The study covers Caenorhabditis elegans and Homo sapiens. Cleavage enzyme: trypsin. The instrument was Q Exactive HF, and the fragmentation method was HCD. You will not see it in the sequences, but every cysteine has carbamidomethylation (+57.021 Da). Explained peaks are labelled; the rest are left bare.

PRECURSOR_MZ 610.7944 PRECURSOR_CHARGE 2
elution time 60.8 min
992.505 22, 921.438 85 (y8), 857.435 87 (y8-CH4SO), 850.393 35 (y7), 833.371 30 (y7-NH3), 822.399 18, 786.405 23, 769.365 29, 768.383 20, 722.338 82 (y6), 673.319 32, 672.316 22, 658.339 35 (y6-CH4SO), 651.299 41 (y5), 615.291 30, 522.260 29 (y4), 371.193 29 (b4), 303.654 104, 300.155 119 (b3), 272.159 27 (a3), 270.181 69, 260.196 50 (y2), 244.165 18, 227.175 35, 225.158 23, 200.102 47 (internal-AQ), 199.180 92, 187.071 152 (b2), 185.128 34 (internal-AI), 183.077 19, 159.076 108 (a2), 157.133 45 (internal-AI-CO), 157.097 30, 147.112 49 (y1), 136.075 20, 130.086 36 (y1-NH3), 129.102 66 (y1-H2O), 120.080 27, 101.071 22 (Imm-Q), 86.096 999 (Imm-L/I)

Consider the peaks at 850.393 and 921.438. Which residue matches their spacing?
The spacing comes out at 71.045. That corresponds to alanine (A), residue mass 71.037.

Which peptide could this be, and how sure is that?
DAIAQAEM[Oxidation]DLK, 99%

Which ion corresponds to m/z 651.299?
The m/z 651.299 peak is y5, meaning the last 5 residues (EMDLK), charge 1+.

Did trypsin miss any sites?
No missed sites.

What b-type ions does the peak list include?
b2, b3 and b4.